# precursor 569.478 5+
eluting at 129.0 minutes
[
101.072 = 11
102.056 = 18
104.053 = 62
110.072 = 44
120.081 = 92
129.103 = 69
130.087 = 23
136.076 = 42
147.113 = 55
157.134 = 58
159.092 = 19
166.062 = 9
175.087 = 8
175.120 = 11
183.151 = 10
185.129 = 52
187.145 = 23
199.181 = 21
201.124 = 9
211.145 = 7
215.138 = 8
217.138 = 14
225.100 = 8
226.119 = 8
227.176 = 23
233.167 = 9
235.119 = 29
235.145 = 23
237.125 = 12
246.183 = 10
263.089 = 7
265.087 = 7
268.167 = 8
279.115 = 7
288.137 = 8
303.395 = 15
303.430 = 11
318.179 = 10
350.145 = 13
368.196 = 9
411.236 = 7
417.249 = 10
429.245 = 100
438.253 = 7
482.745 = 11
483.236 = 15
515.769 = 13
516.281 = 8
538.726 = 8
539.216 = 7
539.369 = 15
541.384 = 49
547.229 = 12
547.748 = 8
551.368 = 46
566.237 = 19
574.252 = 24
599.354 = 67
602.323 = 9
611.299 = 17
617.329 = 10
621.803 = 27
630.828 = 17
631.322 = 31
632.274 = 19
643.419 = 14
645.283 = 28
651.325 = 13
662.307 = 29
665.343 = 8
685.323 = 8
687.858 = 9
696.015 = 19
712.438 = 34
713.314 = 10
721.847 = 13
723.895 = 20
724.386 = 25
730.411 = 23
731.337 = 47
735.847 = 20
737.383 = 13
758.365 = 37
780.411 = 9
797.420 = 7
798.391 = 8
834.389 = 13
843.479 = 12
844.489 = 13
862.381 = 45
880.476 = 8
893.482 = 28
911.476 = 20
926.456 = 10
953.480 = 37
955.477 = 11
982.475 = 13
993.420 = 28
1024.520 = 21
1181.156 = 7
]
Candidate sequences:
1) LATDKNDPHLCDFIETHYLNEQVK | very likely, 90%
Intensity explained: 35%; Protein match: Ferritin heavy chain (FTH1, P02794); Position in protein: 121-144; Precursor neutral mass: 2842.354 Da; Order not shown by the fragments: L1-A2, T3-D7, P8-H9, L10-D12, E15-T16, N20-Q22
Identified fragments: 101.07 = immonium Q; 102.06 = immonium E; 110.07 = immonium H; 120.08 = immonium F; 129.10 = y1-H2O+; 130.09 = y1-NH3+; 136.08 = immonium Y; 147.11 = y1+; 157.13 = a2+; 185.13 = b2+; 246.18 = y2+; 268.17 = b3-H2O+; 350.15 = internal DPH; 515.77 = y8++; 617.33 = y5+; 621.80 = y10-H2O++; 630.83 = y10++; 662.31 = b12++; 696.02 = y17+++; 713.31 = internal PHLCDF; 730.41 = y6+; 735.85 = b13++; 758.37 = b7+; 893.48 = y7+; 926.46 = y15++

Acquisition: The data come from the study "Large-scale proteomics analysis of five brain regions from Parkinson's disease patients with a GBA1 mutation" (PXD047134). The sample was sourced from Homo sapiens. Recorded for this sample: material: brain tissue; clinical group: idiopathic Parkinson's disease. Digest: trypsin. Spectra were recorded on Q Exactive HF using HCD fragmentation.